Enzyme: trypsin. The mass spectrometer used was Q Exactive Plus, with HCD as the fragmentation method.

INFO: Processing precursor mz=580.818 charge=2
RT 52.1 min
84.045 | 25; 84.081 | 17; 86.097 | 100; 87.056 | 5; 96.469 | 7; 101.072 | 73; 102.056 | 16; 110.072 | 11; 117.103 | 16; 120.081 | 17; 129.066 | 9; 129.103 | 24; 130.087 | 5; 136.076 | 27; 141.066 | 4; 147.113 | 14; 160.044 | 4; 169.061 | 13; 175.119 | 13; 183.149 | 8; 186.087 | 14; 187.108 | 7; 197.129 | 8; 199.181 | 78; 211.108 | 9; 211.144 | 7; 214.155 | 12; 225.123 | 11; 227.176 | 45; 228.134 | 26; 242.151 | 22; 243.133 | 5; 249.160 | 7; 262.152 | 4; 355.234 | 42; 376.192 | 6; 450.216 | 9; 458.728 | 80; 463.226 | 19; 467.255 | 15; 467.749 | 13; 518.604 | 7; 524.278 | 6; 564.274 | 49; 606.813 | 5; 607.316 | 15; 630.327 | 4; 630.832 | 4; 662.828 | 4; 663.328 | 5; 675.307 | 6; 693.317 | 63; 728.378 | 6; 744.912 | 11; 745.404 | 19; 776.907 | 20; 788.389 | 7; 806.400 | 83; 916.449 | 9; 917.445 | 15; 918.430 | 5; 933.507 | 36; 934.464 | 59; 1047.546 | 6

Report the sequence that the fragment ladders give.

The precursor, m/z 580.818 with charge state 2+, has neutral mass 1159.621 Da.

y ladder from the C-terminus, baseline water + proton = 19.018:
y1 175.119: +156.101 = R
y2 262.152: +87.033 = S
y3 376.192: +114.040 = N
y4 463.226: +87.034 = S
y5 564.274: +101.048 = T
y6 693.317: +129.043 = E
y7 806.400: +113.083 = L/I
y8 934.464: +128.064 = Q
y9 1047.546: +113.082 = L/I
Going from the last y ion to the whole peptide (MH+): 113.08 = L/I

b series, reading in from the N-terminus, initial value a proton (1.007):
b2 227.176: +226.169 = possibly L/I + L/I
b3 355.234: +128.058 = Q

The matching sequence is LLQLETSNSR, which has a calculated mass of 1159.620 Da. The steps do not tell L from I, so the letters chosen there are not shown by the ladders.

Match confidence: high, 99%
Fragment matches:
  175.119 y1
  262.152 y2
  376.192 y3
  463.226 y4
  564.274 y5
  693.317 y6
  806.400 y7
  934.464 y8
  1047.546 y9
  524.278 y9++
  227.176 b2
  355.234 b3
  675.307 y6-H2O
  788.389 y7-H2O
  916.449 y8-H2O
  458.728 y8-H2O++
  199.181 a2
  214.155 internal LQ-CO
  225.123 internal LE-H2O
  242.151 internal LQ
  243.133 internal LE
  84.045 immonium E-H2O
  86.097 immonium L/I
  87.056 immonium N
  101.072 immonium Q
  102.056 immonium E